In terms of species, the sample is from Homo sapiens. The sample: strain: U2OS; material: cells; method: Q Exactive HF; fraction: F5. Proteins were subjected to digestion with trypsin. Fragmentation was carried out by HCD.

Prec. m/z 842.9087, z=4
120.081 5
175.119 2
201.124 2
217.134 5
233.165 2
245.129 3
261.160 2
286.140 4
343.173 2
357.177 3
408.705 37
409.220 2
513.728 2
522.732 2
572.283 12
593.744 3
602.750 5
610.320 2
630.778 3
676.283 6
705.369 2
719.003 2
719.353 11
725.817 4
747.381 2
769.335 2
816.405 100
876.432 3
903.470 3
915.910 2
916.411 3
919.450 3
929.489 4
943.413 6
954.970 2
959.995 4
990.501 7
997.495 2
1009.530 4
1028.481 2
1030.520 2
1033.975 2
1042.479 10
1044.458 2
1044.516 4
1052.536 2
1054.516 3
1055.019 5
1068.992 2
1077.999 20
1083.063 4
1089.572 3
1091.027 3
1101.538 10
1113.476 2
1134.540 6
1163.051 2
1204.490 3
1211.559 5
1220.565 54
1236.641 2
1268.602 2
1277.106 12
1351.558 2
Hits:
* EGRPGETTDTC(cam)FVSGVHGPVALGDIPFYFSR (confident)
Formula: C150H222N40O47S
Calculated monoisotopic mass: 3367.5932 Da
Precursor error: +3.7 ppm
Matched intensity: 87%
Backbone bonds with an ion: 18 of 30
Neutral mass: 3367.606 Da
Residues the ladder does not order: E1-R3, P4-D9, G15-H17, G18-V20, F29-S30
Marked peaks:
120.081 5 imm. F
175.119 2 y1+
201.124 2 unknown
217.134 5 int. PF-CO
233.165 2 unknown
245.129 3 int. PF
261.160 2 unknown
286.140 4 int. LGD
343.173 2 b3+
357.177 3 int. ALGD
408.705 37 y6++
409.220 2 y3+
513.728 2 b10-H2O++
522.732 2 b10++
572.283 12 y4+
593.744 3 b11-H2O++
602.750 5 b11++
610.320 2 unknown
630.778 3 unknown
676.283 6 b12++
705.369 2 unknown
719.003 2 b21+++
719.353 11 y5+
725.817 4 b13++
747.381 2 unknown
769.335 2 b14++
816.405 100 y6+
876.432 3 unknown
903.470 3 unknown
915.910 2 b17++
916.411 3 b17++ isotope
919.450 3 unknown
929.489 4 y7+
943.413 6 b9+
954.970 2 unknown
959.995 4 y18++
990.501 7 unknown
997.495 2 unknown
1009.530 4 y19++
1028.481 2 unknown
1030.520 2 unknown
1033.975 2 b20-NH3++
1042.479 10 b20++
1044.458 2 b10+
1044.516 4 y8+
1052.536 2 unknown
1054.516 3 unknown
1055.019 5 unknown
1068.992 2 b21-H2O++
1077.999 20 b21++
1083.063 4 y20++
1089.572 3 unknown
1091.027 3 unknown
1101.538 10 y9+
1113.476 2 unknown
1134.540 6 b22++
1163.051 2 b23++
1204.490 3 b11+
1211.559 5 b24-H2O++
1220.565 54 b24++
1236.641 2 unknown
1268.602 2 b25-NH3++
1277.106 12 b25++
1351.558 2 b12+